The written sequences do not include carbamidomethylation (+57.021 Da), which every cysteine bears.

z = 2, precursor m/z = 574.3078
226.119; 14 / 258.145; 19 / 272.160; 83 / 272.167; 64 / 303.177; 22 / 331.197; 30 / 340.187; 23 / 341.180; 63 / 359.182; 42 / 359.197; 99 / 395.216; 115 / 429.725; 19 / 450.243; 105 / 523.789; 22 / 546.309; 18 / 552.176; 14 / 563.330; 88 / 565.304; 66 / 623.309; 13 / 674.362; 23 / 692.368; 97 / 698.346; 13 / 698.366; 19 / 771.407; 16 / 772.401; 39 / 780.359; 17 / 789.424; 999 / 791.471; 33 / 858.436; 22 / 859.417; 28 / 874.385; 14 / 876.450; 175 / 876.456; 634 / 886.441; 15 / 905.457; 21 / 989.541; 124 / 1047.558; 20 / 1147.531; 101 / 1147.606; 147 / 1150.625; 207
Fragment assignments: [(303.18, "y2 +QR"), (450.24, "y3 +F"), (563.33, "y4 +L"), (692.37, "y5 +E"), (789.42, "y6 +P"), (395.22, "y6++"), (876.46, "y7 +S"), (989.54, "y8 +I"), (523.79, "y9++ +G"), (272.16, "b3 +TGI"), (359.20, "b4 +S"), (698.37, "b7 +PEL"), (674.36, "y5-H2O"), (771.41, "y6-H2O"), (772.40, "y6-NH3"), (858.44, "y7-H2O"), (429.73, "y7-H2O++"), (341.18, "b4-H2O"), (331.20, "a4"), (565.30, "parent-H2O++"), (1147.61, "parent"), (258.15, "GIS internal"), (340.19, "PEL internal")]
Putative peptide: TGISPELFQR
Confidence: 99%
Modifications: none | Chemical formula: C51H82N14O16 | Intensity explained: 78% | Species: Akkermansia muciniphila | Order not fixed by the main ion series: Q9-R10

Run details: Sample species: Akkermansia muciniphila ATCC BAA-835. Conditions of this sample: strain: ATCC BAA-835; treatment: monoculture; medium: BHI base medium; material: cell pellet; time: 24 h. For digestion, trypsin was used. Tandem mass spectra were obtained on timsTOF Pro.